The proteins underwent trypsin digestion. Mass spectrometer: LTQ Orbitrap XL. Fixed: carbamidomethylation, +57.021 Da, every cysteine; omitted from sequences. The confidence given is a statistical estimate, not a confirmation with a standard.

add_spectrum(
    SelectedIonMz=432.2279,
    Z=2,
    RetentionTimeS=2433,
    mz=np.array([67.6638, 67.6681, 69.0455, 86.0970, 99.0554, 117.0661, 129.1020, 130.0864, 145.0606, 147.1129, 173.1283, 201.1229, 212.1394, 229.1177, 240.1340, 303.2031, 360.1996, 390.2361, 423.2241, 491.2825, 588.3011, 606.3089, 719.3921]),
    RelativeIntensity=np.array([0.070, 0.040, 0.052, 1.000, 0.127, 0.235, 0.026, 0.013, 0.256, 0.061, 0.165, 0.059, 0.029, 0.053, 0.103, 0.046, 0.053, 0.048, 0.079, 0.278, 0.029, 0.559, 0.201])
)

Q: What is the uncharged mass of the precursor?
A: It is 862.441 Da, since (m/z − 1.00728) × 2 gives that value.

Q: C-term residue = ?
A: K = lysine.

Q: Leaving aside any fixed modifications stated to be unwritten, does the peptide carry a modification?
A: None to report.

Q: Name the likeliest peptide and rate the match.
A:
1. GSLDTSGVK | 99%

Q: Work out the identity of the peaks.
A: 86.0970 [immonium L/I] | 117.0661 [a2] | 129.1020 [y1-H2O] | 130.0864 [y1-NH3] | 145.0606 [b2] | 147.1129 [y1] | 173.1283 [int(SL-CO)] | 201.1229 [int(SL)] | 229.1177 [int(LD)] | 240.1340 [b3-H2O] | 303.2031 [y3] | 360.1996 [y7(2+)] | 390.2361 [y4] | 423.2241 [prec-H2O(2+)] | 491.2825 [y5] | 588.3011 [y6-H2O] | 606.3089 [y6] | 719.3921 [y7]

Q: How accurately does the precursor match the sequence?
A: The m/z should be 432.2271 in theory, so the error is +1.9 ppm.

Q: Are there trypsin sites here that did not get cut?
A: No.

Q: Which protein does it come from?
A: Small ribosomal subunit protein uS12 (rpsL, Q88QP0), residues 100 to 108.

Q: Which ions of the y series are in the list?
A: y1, y3, y4, y5, y6 and y7.